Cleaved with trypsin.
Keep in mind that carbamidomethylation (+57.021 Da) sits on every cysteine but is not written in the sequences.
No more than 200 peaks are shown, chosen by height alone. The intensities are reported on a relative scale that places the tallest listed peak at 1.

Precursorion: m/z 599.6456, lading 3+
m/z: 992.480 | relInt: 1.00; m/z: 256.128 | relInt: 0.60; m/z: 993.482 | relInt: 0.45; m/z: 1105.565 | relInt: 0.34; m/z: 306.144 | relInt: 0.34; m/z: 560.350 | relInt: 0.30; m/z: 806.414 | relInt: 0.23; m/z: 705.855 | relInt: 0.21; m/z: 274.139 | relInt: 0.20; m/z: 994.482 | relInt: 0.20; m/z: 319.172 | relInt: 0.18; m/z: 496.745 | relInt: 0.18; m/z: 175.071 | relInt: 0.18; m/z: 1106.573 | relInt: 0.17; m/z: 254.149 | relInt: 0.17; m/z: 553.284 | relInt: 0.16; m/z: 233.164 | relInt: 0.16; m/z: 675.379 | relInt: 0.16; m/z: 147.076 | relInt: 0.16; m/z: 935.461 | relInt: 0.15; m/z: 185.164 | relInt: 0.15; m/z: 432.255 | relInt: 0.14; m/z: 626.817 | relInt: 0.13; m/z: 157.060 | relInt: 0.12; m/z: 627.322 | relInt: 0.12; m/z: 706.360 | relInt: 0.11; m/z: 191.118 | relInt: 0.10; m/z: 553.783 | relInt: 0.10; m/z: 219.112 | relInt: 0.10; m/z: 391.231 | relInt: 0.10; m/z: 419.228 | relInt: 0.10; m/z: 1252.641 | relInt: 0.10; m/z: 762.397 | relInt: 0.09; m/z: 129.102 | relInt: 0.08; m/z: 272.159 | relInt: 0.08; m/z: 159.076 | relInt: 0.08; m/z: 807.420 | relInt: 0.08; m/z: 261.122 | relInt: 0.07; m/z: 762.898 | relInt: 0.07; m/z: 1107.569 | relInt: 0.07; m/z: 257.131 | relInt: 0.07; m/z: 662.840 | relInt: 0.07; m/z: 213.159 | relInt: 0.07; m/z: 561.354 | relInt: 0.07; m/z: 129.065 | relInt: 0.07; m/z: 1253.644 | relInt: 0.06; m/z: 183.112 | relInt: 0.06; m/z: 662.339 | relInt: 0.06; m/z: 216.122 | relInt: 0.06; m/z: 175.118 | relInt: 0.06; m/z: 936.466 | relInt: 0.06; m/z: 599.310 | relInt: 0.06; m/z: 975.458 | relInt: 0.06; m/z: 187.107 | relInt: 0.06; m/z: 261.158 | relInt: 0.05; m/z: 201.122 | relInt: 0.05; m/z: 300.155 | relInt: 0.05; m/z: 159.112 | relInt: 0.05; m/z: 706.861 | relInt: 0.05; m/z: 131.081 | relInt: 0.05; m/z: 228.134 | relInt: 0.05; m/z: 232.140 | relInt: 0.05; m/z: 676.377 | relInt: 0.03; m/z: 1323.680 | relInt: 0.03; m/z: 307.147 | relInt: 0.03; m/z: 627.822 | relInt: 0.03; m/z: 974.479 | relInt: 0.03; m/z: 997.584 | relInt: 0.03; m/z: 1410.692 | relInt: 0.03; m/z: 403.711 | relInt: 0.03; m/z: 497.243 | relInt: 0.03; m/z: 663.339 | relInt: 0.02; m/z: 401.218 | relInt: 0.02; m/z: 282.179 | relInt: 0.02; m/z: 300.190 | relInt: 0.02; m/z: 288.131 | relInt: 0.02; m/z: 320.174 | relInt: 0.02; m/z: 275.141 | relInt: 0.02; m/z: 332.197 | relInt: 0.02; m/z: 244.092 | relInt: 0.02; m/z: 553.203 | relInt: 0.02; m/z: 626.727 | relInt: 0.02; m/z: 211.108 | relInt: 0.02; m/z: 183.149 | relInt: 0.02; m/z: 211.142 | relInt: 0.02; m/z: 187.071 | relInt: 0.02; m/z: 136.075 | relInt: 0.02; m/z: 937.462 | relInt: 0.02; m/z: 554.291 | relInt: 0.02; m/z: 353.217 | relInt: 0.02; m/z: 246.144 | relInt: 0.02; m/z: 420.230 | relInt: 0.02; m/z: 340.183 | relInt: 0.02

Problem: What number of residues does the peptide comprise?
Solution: It has 17 residues.

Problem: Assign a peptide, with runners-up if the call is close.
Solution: {"SSVLSAFLGEMDKISGR": "very high, 99%"}

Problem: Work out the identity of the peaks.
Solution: 992.480 [y9], 256.128 [b3-H2O], 993.482 [y9 13C], 1105.565 [y10], 306.144 [internal SAF], 560.350 [y5], 806.414 [y7], 705.855 [y13++], 274.139 [b3], 994.482 [y9 13C2], 319.172 [y3], 496.745 [y9++], 175.071 [b2], 1106.573 [y10 13C], 254.149 [internal LSA-H2O], 553.284 [y10++], 233.164 [internal FL-CO], 675.379 [y6], 147.076 [a2], 935.461 [y8], 185.164 [internal VL-CO], 432.255 [y4], 626.817 [y11++], 157.060 [b2-H2O], 627.322 [y11++ 13C], 706.360 [y13++ 13C], 191.118 [internal AF-CO], 553.783 [y10++ 13C], 219.112 [internal AF], 419.228 [internal LSAF], 1252.641 [y11], 762.397 [y14++], 272.159 [internal LSA], 159.076 [internal SA], 807.420 [y7 13C], 762.898 [y14++ 13C], 1107.569 [y10 13C2], 257.131 [b3-H2O 13C], 662.840 [y12++ 13C], 213.159 [internal VL], 561.354 [y5 13C], 1253.644 [y11 13C], 183.112 [internal LS-H2O], 662.339 [y12++], 175.118 [y1], 936.466 [y8 13C], 975.458 [y9-NH3], 187.107 [internal SV], 261.158 [internal FL], 201.122 [internal LS], 300.155 [internal LGE], 159.112 [internal SV-CO], 706.861 [y13++ 13C2], 131.081 [internal SA-CO], 232.140 [y2], 676.377 [y6 13C], 1323.680 [y12], 307.147 [internal SAF 13C], 627.822 [y11++ 13C2], 974.479 [y9-H2O], 1410.692 [y13], 403.711 [y7++], 497.243 [y9++ 13C], 663.339 [y12++ 13C2], 282.179 [internal SVL-H2O], 300.190 [internal SVL], 288.131 [internal SAF-H2O], 320.174 [y3 13C], 275.141 [b3 13C], 332.197 [internal AFL], 187.071 [internal GE], 937.462 [y8 13C2], 246.144 [a3], 420.230 [internal LSAF 13C]

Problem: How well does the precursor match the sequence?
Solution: Theory gives m/z 599.6452; the error is then +0.6 ppm.

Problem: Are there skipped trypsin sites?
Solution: n = 1; after K13.